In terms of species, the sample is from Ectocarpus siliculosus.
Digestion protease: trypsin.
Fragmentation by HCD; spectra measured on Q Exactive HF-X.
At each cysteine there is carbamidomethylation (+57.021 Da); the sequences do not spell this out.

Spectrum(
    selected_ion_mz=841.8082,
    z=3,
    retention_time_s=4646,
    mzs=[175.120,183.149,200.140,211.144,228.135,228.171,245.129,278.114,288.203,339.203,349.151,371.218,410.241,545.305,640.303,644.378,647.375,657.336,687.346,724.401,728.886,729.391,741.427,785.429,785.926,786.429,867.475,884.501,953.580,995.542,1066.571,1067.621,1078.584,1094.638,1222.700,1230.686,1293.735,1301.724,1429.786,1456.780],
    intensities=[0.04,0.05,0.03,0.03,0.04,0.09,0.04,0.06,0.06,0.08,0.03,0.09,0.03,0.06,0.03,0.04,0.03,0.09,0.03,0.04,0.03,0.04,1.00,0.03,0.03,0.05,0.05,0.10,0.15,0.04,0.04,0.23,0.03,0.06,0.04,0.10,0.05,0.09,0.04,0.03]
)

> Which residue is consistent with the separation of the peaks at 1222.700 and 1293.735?
The spacing of 71.035 matches alanine (A), whose residue mass is 71.037.

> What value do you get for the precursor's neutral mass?
The calculation (m/z − 1.00728) × 3 returns 2522.403 Da.

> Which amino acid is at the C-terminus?
Arginine, R.

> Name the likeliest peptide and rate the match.
VKPFLGNQPLQAYNIVPVQELR
Est. probability: 0.99

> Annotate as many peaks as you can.
y1 175.120, y2 288.203, y4 545.305, y5 644.378, y6 741.427, y6++ 371.218, y8 953.580, y9 1067.621, y10 1230.686, y11 1301.724, y12 1429.786, b2 228.171, b8 884.501, b10 1094.638, b11 1222.700, b12 1293.735, b12++ 647.375, b14++ 785.926, y6-NH3 724.401, b2-NH3 211.144, b4-NH3++ 228.135, b8-NH3 867.475, PF internal 245.129, YN internal 278.114, QPL internal 339.203, AYN internal 349.151, PLQA internal 410.241, PFLGNQ internal 657.336, PLQAYN internal 687.346, b14++ 13C 786.429

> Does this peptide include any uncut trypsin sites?
No missed sites.

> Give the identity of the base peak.
Peak m/z 741.427 -> y6: the last 6 residues (PVQELR), charge 1+.

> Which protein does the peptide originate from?
Insulysin (Esi_0007_0230, D8LRX2), residues 377 to 398.